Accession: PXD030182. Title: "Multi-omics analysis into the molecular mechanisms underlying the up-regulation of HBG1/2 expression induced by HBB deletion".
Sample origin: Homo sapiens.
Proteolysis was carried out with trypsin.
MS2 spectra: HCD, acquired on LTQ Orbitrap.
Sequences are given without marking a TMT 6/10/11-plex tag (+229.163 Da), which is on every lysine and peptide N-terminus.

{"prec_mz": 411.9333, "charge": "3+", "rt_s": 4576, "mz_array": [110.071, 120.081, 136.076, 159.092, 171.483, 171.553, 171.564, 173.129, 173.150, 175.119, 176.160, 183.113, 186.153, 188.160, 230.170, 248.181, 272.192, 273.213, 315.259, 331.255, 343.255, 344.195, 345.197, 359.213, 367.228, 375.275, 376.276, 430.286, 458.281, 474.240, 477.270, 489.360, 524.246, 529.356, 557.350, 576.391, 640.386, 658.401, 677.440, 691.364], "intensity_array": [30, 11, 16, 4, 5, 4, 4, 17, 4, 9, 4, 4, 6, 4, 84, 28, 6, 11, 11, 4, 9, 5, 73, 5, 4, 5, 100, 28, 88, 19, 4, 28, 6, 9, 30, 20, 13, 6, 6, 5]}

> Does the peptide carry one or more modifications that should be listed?
No, nothing to report.

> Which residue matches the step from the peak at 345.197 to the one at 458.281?
The distance between the peaks is 113.084, which fits the residue mass of leucine or isoleucine (L/I), 113.084.

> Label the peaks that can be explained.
{"y1": 376.276, "b2": 458.281, "intact tag": 230.170, "b1": 345.197, "b3": 557.350, "a2": 430.286, "y2": 489.360, "y3": 576.391, "b4-H2O": 640.386, "a3": 529.356, "b4": 658.401, "y4": 677.440}

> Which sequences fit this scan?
{"DLVTSLK": 0.99}

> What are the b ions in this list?
b1, b2, b3 and b4.

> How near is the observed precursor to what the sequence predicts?
By calculation the m/z is 411.9321, which means an error of +2.8 ppm.